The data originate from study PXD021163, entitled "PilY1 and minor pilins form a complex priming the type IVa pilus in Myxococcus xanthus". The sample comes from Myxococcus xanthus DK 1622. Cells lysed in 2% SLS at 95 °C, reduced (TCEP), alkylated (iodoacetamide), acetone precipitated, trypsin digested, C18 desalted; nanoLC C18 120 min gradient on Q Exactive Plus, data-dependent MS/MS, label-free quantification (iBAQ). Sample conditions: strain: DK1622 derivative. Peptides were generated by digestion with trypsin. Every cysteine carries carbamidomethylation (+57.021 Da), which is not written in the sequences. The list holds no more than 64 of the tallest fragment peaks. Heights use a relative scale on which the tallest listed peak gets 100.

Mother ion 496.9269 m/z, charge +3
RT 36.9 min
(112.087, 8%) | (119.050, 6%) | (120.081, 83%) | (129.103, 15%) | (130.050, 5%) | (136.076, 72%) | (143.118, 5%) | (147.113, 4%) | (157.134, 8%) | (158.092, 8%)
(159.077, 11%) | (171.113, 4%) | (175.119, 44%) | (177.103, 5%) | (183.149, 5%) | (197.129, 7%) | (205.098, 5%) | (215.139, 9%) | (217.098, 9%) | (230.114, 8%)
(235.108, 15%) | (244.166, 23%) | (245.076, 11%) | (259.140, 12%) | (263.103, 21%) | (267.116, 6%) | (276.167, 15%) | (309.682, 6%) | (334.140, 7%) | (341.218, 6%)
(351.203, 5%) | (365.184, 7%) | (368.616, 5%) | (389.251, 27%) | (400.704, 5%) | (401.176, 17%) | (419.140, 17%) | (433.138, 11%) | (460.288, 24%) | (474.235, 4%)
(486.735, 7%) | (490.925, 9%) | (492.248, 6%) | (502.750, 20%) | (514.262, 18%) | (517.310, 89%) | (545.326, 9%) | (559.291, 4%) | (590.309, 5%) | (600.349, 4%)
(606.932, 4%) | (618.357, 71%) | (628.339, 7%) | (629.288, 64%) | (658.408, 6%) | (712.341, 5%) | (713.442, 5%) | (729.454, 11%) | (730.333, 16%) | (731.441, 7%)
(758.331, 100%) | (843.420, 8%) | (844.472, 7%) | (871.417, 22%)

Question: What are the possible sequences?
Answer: RDEIDELTGAITR - almost certain

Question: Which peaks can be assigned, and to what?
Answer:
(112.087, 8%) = imm(R-NH3) | (119.050, 6%) = unknown | (120.081, 83%) = unknown | (129.103, 15%) = unknown | (130.050, 5%) = unknown | (136.076, 72%) = unknown | (143.118, 5%) = unknown | (147.113, 4%) = unknown | (157.134, 8%) = unknown | (158.092, 8%) = y1-NH3
(159.077, 11%) = int TG | (171.113, 4%) = unknown | (175.119, 44%) = y1 | (177.103, 5%) = unknown | (183.149, 5%) = unknown | (197.129, 7%) = int LT-H2O | (205.098, 5%) = unknown | (215.139, 9%) = int LT | (217.098, 9%) = unknown | (230.114, 8%) = int TGA
(235.108, 15%) = unknown | (244.166, 23%) = unknown | (245.076, 11%) = int DE | (259.140, 12%) = y2-NH3 | (263.103, 21%) = unknown | (267.116, 6%) = unknown | (276.167, 15%) = y2 | (309.682, 6%) = y6^2 | (334.140, 7%) = unknown | (341.218, 6%) = unknown
(351.203, 5%) = unknown | (365.184, 7%) = unknown | (368.616, 5%) = unknown | (389.251, 27%) = y3 | (400.704, 5%) = unknown | (401.176, 17%) = b3 | (419.140, 17%) = unknown | (433.138, 11%) = unknown | (460.288, 24%) = y4 | (474.235, 4%) = unknown
(486.735, 7%) = b8^2 | (490.925, 9%) = p-H2O^3 | (492.248, 6%) = unknown | (502.750, 20%) = unknown | (514.262, 18%) = b4 | (517.310, 89%) = y5 | (545.326, 9%) = unknown | (559.291, 4%) = unknown | (590.309, 5%) = unknown | (600.349, 4%) = y6-H2O
(606.932, 4%) = unknown | (618.357, 71%) = y6 | (628.339, 7%) = unknown | (629.288, 64%) = b5 | (658.408, 6%) = unknown | (712.341, 5%) = unknown | (713.442, 5%) = unknown | (729.454, 11%) = unknown | (730.333, 16%) = a6 | (731.441, 7%) = y7
(758.331, 100%) = b6 | (843.420, 8%) = a7 | (844.472, 7%) = unknown | (871.417, 22%) = b7

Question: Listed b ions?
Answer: b3, b4, b5, b6, b7 and b8.

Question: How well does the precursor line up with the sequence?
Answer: The calculated m/z comes out at 496.9266, for an error of +0.6 ppm.